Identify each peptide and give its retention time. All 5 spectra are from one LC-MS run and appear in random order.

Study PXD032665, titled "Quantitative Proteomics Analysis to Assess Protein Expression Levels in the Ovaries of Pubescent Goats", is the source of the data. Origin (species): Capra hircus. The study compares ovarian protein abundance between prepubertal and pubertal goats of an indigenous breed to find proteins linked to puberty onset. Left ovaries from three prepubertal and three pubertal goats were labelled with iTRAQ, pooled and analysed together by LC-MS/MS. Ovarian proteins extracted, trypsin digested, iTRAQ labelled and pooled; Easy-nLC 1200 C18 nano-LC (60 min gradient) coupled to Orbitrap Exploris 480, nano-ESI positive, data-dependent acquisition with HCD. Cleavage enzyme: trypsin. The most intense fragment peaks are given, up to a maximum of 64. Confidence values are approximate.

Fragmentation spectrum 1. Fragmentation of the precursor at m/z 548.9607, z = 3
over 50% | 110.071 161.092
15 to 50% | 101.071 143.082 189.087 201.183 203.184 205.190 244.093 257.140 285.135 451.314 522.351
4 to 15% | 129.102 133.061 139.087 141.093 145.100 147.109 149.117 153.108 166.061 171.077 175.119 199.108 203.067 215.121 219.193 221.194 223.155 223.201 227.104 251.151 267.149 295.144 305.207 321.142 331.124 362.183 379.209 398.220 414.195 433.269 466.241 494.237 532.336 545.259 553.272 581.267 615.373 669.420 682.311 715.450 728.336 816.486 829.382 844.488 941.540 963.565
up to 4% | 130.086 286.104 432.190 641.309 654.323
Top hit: TSDQIHFFFAK[+304.2054]
Certainty: high, 99%
Peak labels: 451.31 y1, 522.35 y2, 669.42 y3, 816.49 y4, 963.57 y5, 189.09 b2, 545.26 b5, 682.31 b6, 829.38 b7, 171.08 b2-H2O, 286.10 b3-H2O, 161.09 a2, 331.12 internal SDQ, 379.21 internal QIH, 398.22 internal IHF, 494.24 internal DQIH, 101.07 immonium Q, 110.07 immonium H
Recorded at 44.8 min

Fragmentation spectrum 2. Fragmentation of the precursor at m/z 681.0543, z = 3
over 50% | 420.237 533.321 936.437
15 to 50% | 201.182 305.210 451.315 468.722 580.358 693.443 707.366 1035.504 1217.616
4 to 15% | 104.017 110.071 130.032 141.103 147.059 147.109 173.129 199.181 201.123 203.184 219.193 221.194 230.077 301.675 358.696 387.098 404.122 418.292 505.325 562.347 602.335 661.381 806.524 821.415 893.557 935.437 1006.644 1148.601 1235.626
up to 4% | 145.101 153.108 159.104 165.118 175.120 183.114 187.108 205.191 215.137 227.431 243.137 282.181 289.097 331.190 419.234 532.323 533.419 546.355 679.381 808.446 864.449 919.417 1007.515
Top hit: [+304.2054]-DIC[+71.0371]NDVLSLLEK[+304.2054]
Certainty: fairly high, 90%
Peak labels: 451.32 y1, 580.36 y2, 693.44 y3, 806.52 y4, 893.56 y5, 1006.64 y6, 420.24 b1, 533.32 b2, 707.37 b3, 821.42 b4, 936.44 b5, 1035.50 b6, 1235.63 b8, 562.35 y2-H2O, 919.42 b5-NH3, 1217.62 b8-H2O, 505.33 a2, 1007.52 a6, 173.13 internal LS-CO, 183.11 internal LS-H2O, 201.12 internal LS, 230.08 internal ND, 289.10 internal C[+71.0371]N, 404.12 internal C[+71.0371]ND, 305.21 tag ion
Recorded at 57.3 min

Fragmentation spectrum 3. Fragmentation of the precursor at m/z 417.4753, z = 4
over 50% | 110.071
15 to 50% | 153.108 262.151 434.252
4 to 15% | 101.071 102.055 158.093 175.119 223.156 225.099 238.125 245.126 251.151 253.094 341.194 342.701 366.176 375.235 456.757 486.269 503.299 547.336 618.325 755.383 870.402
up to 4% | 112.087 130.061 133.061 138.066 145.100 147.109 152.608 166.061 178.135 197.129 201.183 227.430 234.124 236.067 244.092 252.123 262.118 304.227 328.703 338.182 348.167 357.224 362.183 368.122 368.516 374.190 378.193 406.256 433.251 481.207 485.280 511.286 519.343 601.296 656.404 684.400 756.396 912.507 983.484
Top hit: [+304.2054]-ELHLDHN[+0.9840]QISR
Certainty: high, 99%
Peak labels: 175.12 y1, 262.15 y2, 375.24 y3, 503.30 y4, 618.33 y5, 755.38 y6, 378.19 y6 2+, 870.40 y7, 983.48 y8, 374.19 y9 3+, 434.25 b1, 547.34 b2, 684.40 b3, 342.70 b3 2+, 912.51 b5, 456.76 b5 2+, 158.09 y1-NH3, 245.13 y2-NH3, 357.22 y3-H2O, 485.28 y4-H2O, 486.27 y4-NH3, 601.30 y5-NH3, 406.26 a1, 519.34 a2, 656.40 a3, 223.16 internal LH-CO, 225.10 internal DH-CO, 244.09 internal N[+0.9840]Q, 251.15 internal LH, 253.09 internal DH, 366.18 internal HLD, 368.12 internal DHN[+0.9840], 481.21 internal LDHN[+0.9840], 101.07 immonium Q, 102.06 immonium E, 110.07 immonium H, 112.09 immonium R-NH3
Recorded at 27.8 min

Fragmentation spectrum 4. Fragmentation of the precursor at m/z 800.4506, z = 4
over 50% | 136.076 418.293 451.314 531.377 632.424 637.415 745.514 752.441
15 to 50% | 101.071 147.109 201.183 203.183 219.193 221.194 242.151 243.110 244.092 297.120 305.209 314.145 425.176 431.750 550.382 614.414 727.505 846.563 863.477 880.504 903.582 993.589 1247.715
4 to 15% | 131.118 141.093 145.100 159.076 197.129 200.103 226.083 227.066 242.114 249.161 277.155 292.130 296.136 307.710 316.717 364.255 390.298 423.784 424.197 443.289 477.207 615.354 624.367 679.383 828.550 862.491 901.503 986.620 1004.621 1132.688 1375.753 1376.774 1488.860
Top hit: [+304.2054]-IITITGTQDQIQNAQYLLQN[+0.9840]SVK[+304.2054]
Certainty: fairly high, 85%
Other possibilities: [+304.2054]-LITITGTQDQIQNAQYLLQN[+0.9840]SVK[+304.2054] - very low, 15%
Peak labels for the first candidate: 451.31 y1, 550.38 y2, 637.42 y3, 752.44 y4, 880.50 y5, 993.59 y6, 418.29 b1, 531.38 b2, 632.42 b3, 745.51 b4, 846.56 b5, 903.58 b6, 1004.62 b7, 1132.69 b8, 1247.72 b9, 1375.75 b10, 1488.86 b11, 862.49 y5-H2O, 863.48 y5-NH3, 431.75 y5-H2O 2+, 614.41 b3-H2O, 727.51 b4-H2O, 828.55 b5-H2O, 986.62 b7-H2O, 390.30 a1, 159.08 internal TG, 200.10 internal AQ, 242.15 internal QI, 243.11 internal QN, 244.09 internal QD, 249.16 internal YL-CO, 277.16 internal YL, 292.13 internal QY, 314.15 internal QNA, 477.21 internal NAQY, 101.07 immonium Q, 136.08 immonium Y, 305.21 tag ion
Recorded at 54.8 min

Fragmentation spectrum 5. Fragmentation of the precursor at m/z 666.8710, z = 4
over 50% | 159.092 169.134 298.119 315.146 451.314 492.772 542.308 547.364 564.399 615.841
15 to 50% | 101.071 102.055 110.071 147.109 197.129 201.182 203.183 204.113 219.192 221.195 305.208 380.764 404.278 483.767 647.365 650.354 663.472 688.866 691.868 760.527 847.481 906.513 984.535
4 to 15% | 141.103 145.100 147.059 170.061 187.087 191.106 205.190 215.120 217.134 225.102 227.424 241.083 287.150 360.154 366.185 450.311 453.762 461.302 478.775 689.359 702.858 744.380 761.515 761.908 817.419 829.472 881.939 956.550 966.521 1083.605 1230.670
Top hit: [+304.2054]-VGADLSHVFC[+71.0371]TQEAAPVIK[+304.2054]
Certainty: fairly high, 90%
Peak labels: 451.31 y1, 564.40 y2, 663.47 y3, 760.53 y4, 380.76 y4 2+, 404.28 b1, 461.30 b2, 647.37 b4, 847.48 b6, 984.54 b7, 492.77 b7 2+, 1083.61 b8, 542.31 b8 2+, 1230.67 b9, 615.84 b9 2+, 702.86 b10 2+, 817.42 b12 2+, 881.94 b13 2+, 829.47 b6-H2O, 966.52 b7-H2O, 483.77 b7-H2O 2+, 744.38 b11-H2O 2+, 169.13 internal PV-CO, 197.13 internal PV, 101.07 immonium Q, 102.06 immonium E, 110.07 immonium H
Recorded at 48.9 min